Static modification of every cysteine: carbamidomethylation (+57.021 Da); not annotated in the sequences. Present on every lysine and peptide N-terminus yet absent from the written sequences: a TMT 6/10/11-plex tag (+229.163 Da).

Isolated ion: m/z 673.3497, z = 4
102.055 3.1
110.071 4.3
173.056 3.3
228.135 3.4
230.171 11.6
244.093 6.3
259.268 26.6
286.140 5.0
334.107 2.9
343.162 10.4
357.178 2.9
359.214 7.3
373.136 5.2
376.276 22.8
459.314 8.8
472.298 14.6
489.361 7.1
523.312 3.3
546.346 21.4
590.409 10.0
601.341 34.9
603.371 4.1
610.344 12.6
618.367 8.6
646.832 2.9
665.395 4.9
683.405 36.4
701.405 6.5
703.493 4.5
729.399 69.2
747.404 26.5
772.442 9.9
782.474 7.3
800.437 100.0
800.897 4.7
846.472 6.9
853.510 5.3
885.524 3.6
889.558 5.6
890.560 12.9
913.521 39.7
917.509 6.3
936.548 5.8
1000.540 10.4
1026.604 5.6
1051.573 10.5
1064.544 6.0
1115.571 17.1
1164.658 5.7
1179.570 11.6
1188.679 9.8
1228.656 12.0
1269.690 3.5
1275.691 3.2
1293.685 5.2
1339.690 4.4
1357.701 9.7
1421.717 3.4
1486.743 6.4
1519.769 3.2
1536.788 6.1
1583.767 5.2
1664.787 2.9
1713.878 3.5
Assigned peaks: 800.437 is b5; 729.399 is b4; 913.521 is b6; 683.405 is y4-CH4SO; 601.341 is b3; 747.404 is y4; 376.276 is y1; 546.346 is y3-CH4SO; 1115.571 is y8-CH4SO; 472.298 is b2; 610.344 is y3; 1228.656 is y9-CH4SO; 230.171 is cleaved tag; 1179.570 is y8; 1000.540 is y7-CH4SO; 772.442 is a5; 1357.701 is y10-CH4SO; 459.314 is y2-CH4SO; 782.474 is y5-CH4SO; 359.214 is b1; 846.472 is y5; 701.405 is a4; 1486.743 is y11-CH4SO; 917.509 is y6; 244.093 is int(NE); 1064.544 is y7; 1026.604 is b7; 853.510 is y6-CH4SO; 373.136 is int(NEE); 110.071 is imm(H); 885.524 is a6; 1269.690 is b9; 1713.878 is y13-CH4SO; 228.135 is int(LN); 523.312 is y2; 102.055 is imm(E); 646.832 is y9++; 357.178 is int(LNE); 334.107 is int(DM(+15.99)A); 1664.787 is y12
Ranked matches:
#1 EIEQALLNEEIDM(+15.99)AVHSM(+15.99)K: secure, 99%
Chemical formula: C109[13C]8H194N26[15N]2O39S2 | Calculated monoisotopic mass: 2689.3708 Da | Intensity explained: 77% | Bonds covered: 17 of 18 | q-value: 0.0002 | Source protein: Porphobilinogen deaminase (hemC, P16616) | Position in protein: 64-82 | Residues the ladder does not order: N8-E9

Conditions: Sample origin: Bacillus subtilis PY79. Sample conditions: strain: PY79; material: mature spores; extract: high pH reversed-phase peptide fraction; fraction: 2. Enzyme used for proteolysis: trypsin. Measurements were performed with Orbitrap Fusion as the instrument.